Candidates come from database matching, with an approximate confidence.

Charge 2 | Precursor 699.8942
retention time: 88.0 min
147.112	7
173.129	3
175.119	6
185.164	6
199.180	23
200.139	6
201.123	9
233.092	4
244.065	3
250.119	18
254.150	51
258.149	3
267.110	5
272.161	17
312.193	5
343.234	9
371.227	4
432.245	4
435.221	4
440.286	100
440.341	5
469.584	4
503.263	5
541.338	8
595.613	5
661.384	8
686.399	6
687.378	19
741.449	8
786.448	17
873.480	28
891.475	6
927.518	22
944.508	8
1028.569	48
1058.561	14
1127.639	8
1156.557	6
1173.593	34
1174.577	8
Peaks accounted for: 147.112 (y1+); 343.234 (y3+); 440.286 (y4+); 541.338 (y5+); 741.449 (y7+); 927.518 (y9+); 1028.569 (y10+); 1127.639 (y11+); 272.161 (b3+); 371.227 (b4+); 254.150 (b3-H2O+); 173.129 (internal SI-CO); 201.123 (internal SI); 312.193 (internal LTP)
Plausible peptides: {"ASIVTGESLTPPVK": "99%"}
PTMs: none | Molecular formula: C62H107N15O21 | Calculated monoisotopic mass: 1397.7766 Da | Precursor mass error: -2.0 ppm | Intensity explained: 54% | Bond coverage: 8 of 13 | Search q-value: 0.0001 | Protein match: Uncharacterized protein (B9G79_00520, A0A1Z3NCZ9) | Species: Bdellovibrio bacteriovorus | Stretches of unproven order: A1-I3, G6-E7, S8-L9, P12-V13

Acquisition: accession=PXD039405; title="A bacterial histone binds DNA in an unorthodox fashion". Sample conditions: organism: Bdellovibrio bacteriovorus; material: cells; extract: whole cell extract; method: Q Exactive, HCD, 120 min gradient. Protease used: trypsin. Ions fragmented via HCD.